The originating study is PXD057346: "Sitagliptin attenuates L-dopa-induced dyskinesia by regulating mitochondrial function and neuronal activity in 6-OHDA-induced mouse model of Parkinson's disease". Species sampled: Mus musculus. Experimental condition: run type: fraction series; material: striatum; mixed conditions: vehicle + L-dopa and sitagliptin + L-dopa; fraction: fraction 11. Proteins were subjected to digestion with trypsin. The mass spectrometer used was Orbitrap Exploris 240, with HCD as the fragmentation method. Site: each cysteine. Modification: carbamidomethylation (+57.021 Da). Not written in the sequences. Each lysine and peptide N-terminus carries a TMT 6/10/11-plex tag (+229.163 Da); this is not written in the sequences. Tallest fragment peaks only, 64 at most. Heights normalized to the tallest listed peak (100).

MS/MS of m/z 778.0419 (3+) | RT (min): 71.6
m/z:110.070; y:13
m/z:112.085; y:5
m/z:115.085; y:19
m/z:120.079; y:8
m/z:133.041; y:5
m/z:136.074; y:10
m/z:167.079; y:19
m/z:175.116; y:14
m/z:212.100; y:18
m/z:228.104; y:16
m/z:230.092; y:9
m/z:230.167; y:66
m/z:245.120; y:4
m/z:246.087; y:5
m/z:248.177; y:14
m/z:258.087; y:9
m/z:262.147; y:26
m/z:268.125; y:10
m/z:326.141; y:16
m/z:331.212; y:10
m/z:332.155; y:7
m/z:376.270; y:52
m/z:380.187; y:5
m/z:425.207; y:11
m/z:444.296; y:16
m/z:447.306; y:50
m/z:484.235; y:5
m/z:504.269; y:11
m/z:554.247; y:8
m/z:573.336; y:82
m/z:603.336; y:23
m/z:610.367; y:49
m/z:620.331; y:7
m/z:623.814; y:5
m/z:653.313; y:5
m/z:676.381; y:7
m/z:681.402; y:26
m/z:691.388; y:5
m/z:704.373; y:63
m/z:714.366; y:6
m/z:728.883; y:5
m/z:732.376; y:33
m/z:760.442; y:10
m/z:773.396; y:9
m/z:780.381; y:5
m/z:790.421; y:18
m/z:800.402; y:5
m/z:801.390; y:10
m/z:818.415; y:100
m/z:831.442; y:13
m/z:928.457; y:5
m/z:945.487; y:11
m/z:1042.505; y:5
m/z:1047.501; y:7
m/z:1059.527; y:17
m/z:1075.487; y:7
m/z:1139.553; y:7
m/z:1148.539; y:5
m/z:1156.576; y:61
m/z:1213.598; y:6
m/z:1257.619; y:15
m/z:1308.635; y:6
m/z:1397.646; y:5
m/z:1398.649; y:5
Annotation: y1 = 175.116; y2 = 262.147; y4 = 504.269; y5 = 603.336; y6 = 732.376; y7 = 831.442; y8 = 945.487; y9 = 1059.527; y10 = 1156.576; y11 = 1257.619; b1 = 331.212; b2 = 444.296; b3 = 573.336; b4 = 704.373; b5 = 818.415; b7 = 1075.487; y2-NH3 = 245.120; y6-H2O = 714.366; y8-NH3 = 928.457; y9-NH3 = 1042.505; y10-NH3 = 1139.553; b5-H2O = 800.402; b5-NH3 = 801.390; a4 = 676.381; a5 = 790.421; a7 = 1047.501; int. NP = 212.100; int. PC-CO = 230.092; int. MN = 246.087; int. PC = 258.087; int. PNN = 326.141; int. PNNV = 425.207; int. PNNVE = 554.247; int. PNNVEV = 653.313; immonium R-NH3 = 112.085; immonium C(cam) = 133.041; whole tag = 230.167
Candidate: TLEMNPCTPNNVEVLESR
Confidence: 99%
Alternative assignments: none found
Cleavages seen: 15 of 17
Organism: Mus musculus
Precursor neutral mass: 2331.104 Da
Residues the ladder does not order: P6-C7, L15-E16